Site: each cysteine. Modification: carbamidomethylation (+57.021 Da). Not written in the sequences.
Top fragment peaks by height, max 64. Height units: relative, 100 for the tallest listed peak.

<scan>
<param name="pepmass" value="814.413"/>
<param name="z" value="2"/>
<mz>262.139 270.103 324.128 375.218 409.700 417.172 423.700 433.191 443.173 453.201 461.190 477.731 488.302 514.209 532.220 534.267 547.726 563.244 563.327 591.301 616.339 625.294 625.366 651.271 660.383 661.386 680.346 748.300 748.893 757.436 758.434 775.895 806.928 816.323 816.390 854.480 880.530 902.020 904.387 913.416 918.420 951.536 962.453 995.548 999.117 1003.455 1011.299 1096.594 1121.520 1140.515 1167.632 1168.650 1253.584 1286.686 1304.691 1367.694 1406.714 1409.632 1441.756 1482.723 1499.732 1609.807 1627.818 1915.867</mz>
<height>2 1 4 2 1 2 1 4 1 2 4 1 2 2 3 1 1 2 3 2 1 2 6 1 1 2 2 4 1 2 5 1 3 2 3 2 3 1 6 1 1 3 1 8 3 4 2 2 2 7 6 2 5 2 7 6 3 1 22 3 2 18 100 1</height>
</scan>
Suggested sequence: ADHHATN[Deamidated]GVVHLIDK
Probability: 0.99
Competing matches: none close
Formula: C70H110N22O23
Monoisotopic mass: 1626.8114 Da
Intensity explained: 68%
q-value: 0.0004
Protein match: Transforming growth factor-beta-induced protein ig-h3 (Tgfbi, P82198)
Taxon: Mus musculus
Precursor neutral mass: 1626.811 Da
Order taken from the database: A1-D2, G8-V9, D14-K15
Ion assignments:
mz,ion
262.139,y2
375.218,y3
488.302,y4
625.366,y5
880.530,y8
995.548,y9
1096.594,y10
1167.632,y11
1304.691,y12
1441.756,y13
324.128,b3
461.190,b4
532.220,b5
748.300,b7
904.387,b9
1003.455,b10
1140.515,b11
1253.584,b12
1286.686,y12-18
443.173,b4-18
514.209,b5-18
433.191,a4
1627.818,p

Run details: In terms of species, the sample is from Mus musculus. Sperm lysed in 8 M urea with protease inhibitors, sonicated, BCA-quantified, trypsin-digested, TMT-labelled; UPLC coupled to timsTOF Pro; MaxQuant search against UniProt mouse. Experimental condition: material: sperm from caudal epididymis; time: 8 weeks old; multiplexed genotypes: Tmem232 knockout and wild type. The protein sample was treated with trypsin for digestion. Instrument used: timsTOF Pro. Peaks come from MaxQuant's processed lists, in which most multiply charged fragments are given as 1+.